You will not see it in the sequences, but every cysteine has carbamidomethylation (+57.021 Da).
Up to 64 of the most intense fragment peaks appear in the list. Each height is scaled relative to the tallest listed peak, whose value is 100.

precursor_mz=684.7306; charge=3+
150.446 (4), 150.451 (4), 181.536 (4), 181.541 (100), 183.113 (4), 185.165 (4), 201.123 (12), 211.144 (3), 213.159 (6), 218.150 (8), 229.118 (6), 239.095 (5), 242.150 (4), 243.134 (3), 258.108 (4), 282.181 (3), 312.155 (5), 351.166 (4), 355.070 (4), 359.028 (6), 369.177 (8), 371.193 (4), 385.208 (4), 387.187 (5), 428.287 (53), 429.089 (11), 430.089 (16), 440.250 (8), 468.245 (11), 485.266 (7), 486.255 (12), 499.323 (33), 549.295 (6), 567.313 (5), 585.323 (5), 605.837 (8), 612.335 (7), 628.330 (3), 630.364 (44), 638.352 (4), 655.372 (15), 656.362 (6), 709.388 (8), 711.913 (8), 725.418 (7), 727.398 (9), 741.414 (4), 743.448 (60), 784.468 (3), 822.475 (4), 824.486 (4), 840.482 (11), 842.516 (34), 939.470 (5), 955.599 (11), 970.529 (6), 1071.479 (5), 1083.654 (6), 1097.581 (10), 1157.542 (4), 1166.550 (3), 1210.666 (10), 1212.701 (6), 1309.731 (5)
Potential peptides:
  EVTGVVAALEQLVLMAPLAK | 99%
Chemical formula: C93H162N22O27S; Error: -0.0 ppm; Explained intensity: 62%; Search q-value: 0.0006; Protein match: E3 ubiquitin-protein ligase RNF10 (RNF10, Q8N5U6); Location: 391-410; Taxon: Homo sapiens; Neutral mass: 2051.170 Da; Residues the ladder does not order: E1-V2, T3-G4, P17-L18, A19-K20
Fragment matches: 218.15 y2; 428.29 y4; 499.32 y5; 630.36 y6; 743.45 y7; 842.52 y8; 955.60 y9; 1083.65 y10; 1212.70 y11; 229.12 b2; 387.19 b4; 486.26 b5; 585.32 b6; 656.36 b7; 727.40 b8; 840.48 b9; 1097.58 b11; 1210.67 b12; 1309.73 b13; 312.16 b3-H2O; 369.18 b4-H2O; 468.25 b5-H2O; 567.31 b6-H2O; 638.35 b7-H2O; 709.39 b8-H2O; 822.48 b9-H2O; 201.12 a2; 185.17 internal-LV-CO; 211.14 internal-PL; 213.16 internal-LV; 242.15 internal-QL; 243.13 internal-LE; 258.11 internal-EQ; 282.18 internal-APL; 371.19 internal-LEQ; 385.21 internal-AALE

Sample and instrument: The sample analysed here came from Homo sapiens. Experimental condition: treatment: in situ SDA crosslinking with UV; fraction: SEC fraction 5. Enzyme used for proteolysis: trypsin. The instrument in this experiment was Orbitrap Eclipse.